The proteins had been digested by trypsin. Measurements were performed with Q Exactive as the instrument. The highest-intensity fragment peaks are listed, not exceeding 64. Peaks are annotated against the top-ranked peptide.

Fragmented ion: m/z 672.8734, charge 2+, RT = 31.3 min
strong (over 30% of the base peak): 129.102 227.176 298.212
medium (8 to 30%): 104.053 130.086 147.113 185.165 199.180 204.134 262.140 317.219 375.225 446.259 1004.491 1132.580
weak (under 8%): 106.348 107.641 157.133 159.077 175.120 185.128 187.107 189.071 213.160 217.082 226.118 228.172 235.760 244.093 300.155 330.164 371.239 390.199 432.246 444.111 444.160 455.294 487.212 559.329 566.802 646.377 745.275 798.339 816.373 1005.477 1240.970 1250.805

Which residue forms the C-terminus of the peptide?
That is lysine (K).

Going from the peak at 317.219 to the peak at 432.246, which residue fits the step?
Subtraction gives 115.027, which matches the residue mass of aspartate (D) (115.027).

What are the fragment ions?
y1 at 147.113, y2 at 204.134, y3 at 317.219, y4 at 432.246, y6 at 646.377, y9 at 1004.491, y10 at 1132.580, y10++ at 566.802, b2 at 213.160, b4 at 455.294, y1-H2O at 129.102, y1-NH3 at 130.086, y2-NH3 at 187.107, a2 at 185.165, int(DTL) at 330.164, int(KNED) at 487.212

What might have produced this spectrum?
IVKNEDTLDLGK (99%)

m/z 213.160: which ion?
Identity of m/z 213.160: b2 - the first 2 residues (IV), charge 1+.